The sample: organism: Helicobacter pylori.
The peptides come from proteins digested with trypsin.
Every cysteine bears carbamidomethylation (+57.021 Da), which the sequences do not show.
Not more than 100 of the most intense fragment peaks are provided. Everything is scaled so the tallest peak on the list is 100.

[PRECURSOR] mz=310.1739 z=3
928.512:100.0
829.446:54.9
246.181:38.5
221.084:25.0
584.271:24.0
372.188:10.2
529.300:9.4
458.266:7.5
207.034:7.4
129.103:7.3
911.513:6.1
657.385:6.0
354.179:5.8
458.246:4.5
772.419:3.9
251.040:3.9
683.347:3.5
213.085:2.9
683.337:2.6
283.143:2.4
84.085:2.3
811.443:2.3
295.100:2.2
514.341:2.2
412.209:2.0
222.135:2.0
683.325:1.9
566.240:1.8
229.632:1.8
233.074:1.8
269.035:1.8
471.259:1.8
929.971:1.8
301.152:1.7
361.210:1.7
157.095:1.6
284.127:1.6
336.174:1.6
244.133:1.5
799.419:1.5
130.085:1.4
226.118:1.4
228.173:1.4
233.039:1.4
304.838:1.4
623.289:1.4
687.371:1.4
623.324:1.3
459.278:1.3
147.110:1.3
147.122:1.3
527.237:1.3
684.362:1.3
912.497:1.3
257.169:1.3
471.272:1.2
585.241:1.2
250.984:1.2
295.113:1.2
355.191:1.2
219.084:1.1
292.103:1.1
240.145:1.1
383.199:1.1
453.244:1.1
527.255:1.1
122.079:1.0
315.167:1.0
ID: VGDKAPDVK, near certain
Modified residues: none; Chemical formula: C40H69N11O14; Theoretical neutral mass: 927.5025 Da; Precursor mass error: -2.9 ppm
Labelled peaks: 129.103 a2 | 130.085 y1-NH3 | 147.110 y1 | 157.095 b2 | 228.173 y2-H2O | 229.632 y4++ | 244.133 a3 | 246.181 y2 | 284.127 int. APD | 301.152 int. GDK | 315.167 int. DKA | 361.210 y3 | 372.188 int. GDKA | 383.199 b4-NH3 | 453.244 b5-H2O | 458.266 y4 | 471.259 b5 | 529.300 y5 | 657.385 y6 | 683.337 b7 | 772.419 y7 | 811.443 y8-H2O | 829.446 y8 | 928.512 precursor